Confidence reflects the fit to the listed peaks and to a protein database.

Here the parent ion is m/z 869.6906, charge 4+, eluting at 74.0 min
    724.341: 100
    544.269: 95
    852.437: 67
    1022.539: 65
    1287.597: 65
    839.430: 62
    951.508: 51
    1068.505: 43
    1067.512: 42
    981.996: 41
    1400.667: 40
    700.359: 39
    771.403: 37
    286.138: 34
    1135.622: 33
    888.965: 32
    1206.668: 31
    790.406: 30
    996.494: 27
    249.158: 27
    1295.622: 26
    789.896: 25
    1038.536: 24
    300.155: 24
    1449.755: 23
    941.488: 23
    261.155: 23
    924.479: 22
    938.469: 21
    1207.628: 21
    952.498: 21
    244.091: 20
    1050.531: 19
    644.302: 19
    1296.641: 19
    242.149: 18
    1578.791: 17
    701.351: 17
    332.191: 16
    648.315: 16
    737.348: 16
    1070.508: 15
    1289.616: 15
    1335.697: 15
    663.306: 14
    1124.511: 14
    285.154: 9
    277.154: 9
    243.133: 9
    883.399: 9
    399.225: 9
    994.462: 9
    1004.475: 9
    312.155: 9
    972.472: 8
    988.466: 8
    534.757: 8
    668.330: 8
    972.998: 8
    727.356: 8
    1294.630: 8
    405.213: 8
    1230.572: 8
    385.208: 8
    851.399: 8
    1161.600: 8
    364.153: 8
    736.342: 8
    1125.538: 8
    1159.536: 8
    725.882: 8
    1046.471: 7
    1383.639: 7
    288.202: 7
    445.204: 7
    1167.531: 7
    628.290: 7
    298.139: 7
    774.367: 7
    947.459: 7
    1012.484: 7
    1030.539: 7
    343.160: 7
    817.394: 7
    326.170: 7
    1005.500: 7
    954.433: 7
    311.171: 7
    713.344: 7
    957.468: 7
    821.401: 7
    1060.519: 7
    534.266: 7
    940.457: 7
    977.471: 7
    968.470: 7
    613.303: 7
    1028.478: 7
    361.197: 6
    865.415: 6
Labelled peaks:
m/z 242.15: LQ internal
m/z 244.09: EN internal
m/z 249.16: a(2)
m/z 277.15: b(2)
m/z 286.14: DAV internal
m/z 300.16: EAV internal
m/z 343.16: VEN internal
m/z 385.21: DAVV internal
m/z 405.21: b(3)
m/z 534.27: b(9)++
m/z 644.30: b(11)++
m/z 663.31: PHEAVE internal
m/z 724.34: y(6)
m/z 789.90: y(14)++
m/z 821.40: b(7)-H2O
m/z 839.43: y(15)++
m/z 852.44: y(7)
m/z 888.97: y(16)++
m/z 924.48: y(17)++
m/z 938.47: b(8)
m/z 951.51: y(8)
m/z 973.00: y(18)-H2O++
m/z 982.00: y(18)++
m/z 1022.54: y(9)
m/z 1038.54: y(19)++
m/z 1067.51: b(9)
m/z 1135.62: y(10)
m/z 1206.67: y(11)
m/z 1230.57: b(10)
m/z 1287.60: b(11)
m/z 1335.70: y(12)
m/z 1383.64: b(12)-NH3
m/z 1400.67: b(12)
m/z 1449.76: y(13)
m/z 1578.79: y(14)
Sequences that fit:
1) YLQPHEAVEYGLIDAVVENEALAVKPSFMSR | 0.90
Modified residues: none | Chemical formula: C157H243N39O48S | Calculated monoisotopic mass: 3474.7493 Da | Mass error: -4.6 ppm | Backbone bonds with an ion: 20 of 30 | Protein's organism: Phaeodactylum tricornutum | Observed mass: 3474.733 Da | Order taken from the database: Y1-L2, P4-V8, P26-R31

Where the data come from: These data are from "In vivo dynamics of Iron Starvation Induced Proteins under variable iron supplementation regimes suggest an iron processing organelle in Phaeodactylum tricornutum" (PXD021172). Biological source: Phaeodactylum tricornutum. Experimental condition: material: cells. Proteolysis: trypsin. What were the spectra measured on? Q Exactive Plus.